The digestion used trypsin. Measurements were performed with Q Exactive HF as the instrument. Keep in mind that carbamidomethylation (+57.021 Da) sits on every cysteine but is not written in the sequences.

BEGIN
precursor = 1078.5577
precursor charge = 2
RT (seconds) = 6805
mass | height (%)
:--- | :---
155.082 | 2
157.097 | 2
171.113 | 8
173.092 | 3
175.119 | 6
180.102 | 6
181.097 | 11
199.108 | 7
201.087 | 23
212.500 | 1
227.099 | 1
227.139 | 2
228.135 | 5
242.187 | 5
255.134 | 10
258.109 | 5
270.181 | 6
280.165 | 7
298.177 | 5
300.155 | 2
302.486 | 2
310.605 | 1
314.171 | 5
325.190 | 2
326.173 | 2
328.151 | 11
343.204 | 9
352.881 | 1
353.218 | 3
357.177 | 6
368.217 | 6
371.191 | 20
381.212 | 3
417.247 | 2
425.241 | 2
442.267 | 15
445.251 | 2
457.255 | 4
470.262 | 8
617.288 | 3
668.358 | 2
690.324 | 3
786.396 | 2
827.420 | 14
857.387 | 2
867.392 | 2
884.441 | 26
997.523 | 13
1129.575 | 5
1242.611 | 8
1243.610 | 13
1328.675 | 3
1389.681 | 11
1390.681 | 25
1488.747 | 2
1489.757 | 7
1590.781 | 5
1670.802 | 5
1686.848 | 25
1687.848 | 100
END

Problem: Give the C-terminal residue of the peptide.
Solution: R, that is, arginine.

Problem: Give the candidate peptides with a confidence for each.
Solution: AELGVPTVFNMLGPLCNPAR
How sure: firm

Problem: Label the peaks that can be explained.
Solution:
173.092: a2
175.119: y1
201.087: b2
270.181: internal LGV
280.165: internal VPT-H2O
298.177: internal VPT
300.155: internal ELG
314.171: b3
371.191: b4
442.267: a5
457.255: y4
470.262: b5
617.288: y5
668.358: b7
690.324: internal PTVFNM
786.396: y14-H2O++
827.420: y7
884.441: y8
997.523: y9
1242.611: y11
1389.681: y12
1488.747: y13
1686.848: y15